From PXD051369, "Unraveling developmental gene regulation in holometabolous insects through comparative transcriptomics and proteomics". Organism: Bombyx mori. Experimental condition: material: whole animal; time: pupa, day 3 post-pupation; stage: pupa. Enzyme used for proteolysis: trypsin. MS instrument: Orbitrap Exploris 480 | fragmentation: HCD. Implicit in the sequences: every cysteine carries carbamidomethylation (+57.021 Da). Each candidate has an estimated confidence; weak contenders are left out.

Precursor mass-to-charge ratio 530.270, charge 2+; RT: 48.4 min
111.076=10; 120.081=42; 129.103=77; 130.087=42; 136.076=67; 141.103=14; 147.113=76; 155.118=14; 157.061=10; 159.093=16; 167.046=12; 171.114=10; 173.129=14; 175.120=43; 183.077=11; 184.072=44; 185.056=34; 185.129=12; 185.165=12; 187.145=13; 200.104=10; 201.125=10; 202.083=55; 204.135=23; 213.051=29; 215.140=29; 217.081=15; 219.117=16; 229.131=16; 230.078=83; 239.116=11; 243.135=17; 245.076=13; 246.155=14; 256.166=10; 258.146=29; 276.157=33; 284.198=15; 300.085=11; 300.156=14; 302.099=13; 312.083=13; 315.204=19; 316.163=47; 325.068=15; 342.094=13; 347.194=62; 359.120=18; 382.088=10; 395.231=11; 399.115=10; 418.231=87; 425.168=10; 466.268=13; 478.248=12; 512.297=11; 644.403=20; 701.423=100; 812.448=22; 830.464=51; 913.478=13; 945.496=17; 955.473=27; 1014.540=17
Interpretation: NDEGLLAAEK, 99%
Formula: C44H74N12O18 | Calculated mass: 1058.5244 Da | Intensity explained: 56% | Bond coverage: 8 of 9 | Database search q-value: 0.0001 | Neutral mass: 1058.525 Da | Order taken from the database: none
Annotated peaks: y1-H2O 129.103, y1-NH3 130.087, y1 147.113, GL internal 171.114, LA internal 185.129, a2 202.083, b2-NH3 213.051, DE-CO internal 217.081, b2 230.078, DE internal 245.076, LAA internal 256.166, y2-H2O 258.146, y2 276.157, GLL internal 284.198, EGL internal 300.156, DEG internal 302.099, b3-NH3 342.094, y3 347.194, b3 359.120, b4-NH3 399.115, y4 418.231, y6 644.403, y7 701.423, y8-H2O 812.448, y8 830.464, y9 945.496